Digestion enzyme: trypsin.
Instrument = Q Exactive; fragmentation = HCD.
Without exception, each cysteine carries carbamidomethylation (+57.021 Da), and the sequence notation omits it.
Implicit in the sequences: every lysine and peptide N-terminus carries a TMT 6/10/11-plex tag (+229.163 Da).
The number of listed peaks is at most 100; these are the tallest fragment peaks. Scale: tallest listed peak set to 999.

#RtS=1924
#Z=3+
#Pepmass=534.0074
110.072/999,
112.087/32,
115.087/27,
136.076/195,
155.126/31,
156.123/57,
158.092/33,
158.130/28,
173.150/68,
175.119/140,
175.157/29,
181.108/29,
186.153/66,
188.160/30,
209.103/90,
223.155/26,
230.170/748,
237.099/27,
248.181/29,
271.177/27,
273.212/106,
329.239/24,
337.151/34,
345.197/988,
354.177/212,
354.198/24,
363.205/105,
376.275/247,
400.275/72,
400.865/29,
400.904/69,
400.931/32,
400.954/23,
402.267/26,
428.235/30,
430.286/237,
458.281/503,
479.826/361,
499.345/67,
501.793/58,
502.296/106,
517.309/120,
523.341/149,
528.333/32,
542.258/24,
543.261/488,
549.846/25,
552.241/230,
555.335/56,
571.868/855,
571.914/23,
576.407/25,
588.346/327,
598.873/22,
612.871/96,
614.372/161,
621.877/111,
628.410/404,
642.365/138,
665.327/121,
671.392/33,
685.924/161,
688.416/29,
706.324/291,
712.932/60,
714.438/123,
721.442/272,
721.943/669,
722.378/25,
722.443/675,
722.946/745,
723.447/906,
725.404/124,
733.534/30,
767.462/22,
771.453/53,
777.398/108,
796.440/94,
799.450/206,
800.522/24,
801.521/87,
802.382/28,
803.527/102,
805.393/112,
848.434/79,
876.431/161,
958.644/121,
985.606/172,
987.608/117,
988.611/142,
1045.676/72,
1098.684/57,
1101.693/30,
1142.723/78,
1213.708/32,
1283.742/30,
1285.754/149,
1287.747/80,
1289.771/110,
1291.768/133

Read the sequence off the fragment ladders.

The precursor appears at m/z 534.0074 with charge 3+; its neutral mass is 1599.000 Da.

In the y series, reading runs from the C-terminus and begins at water plus a proton (19.018):
y1 376.275: +357.257 = K(+229.16)
y2 733.534: +357.259 = K(+229.16)
y4 958.644: +225.110 = a gap that may be P + Q (this step gives no order)
y5 1045.676: +87.032 = S
y6 1142.723: +97.047 = P
From the last y ion to the whole peptide (MH+): 457.28 = a gap that may be D + L/I, or E + V, after taking off the terminal +229.16 (this step gives no order)

b ions: N-terminus first, starting mass one proton (1.007):
b1 345.197: +344.190 = D with the terminal +229.16
b2 458.281: +113.084 = L/I
b3 555.335: +97.054 = P
b4 642.365: +87.030 = S

That gives DLPS[225.110 Da]KK; these steps do not settle the rest. I and L are not distinguished.

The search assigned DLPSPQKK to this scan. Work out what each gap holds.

- PQ: calculated 225.111, observed 225.110
Calculated mass 1598.996 Da; observed 1599.000 Da.

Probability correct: 0.99
Ions assigned: [(230.170, "whole tag"), (345.197, "b1"), (376.275, "y1"), (430.286, "a2"), (458.281, "b2"), (479.826, "y4^2"), (523.341, "y5^2"), (528.333, "precursor-NH3^3"), (555.335, "b3"), (571.868, "y6^2"), (612.871, "b7^2"), (614.372, "a4"), (628.410, "y7^2"), (642.365, "b4"), (733.534, "y2"), (767.462, "internal-PSPQK"), (958.644, "y4"), (1045.676, "y5"), (1142.723, "y6")]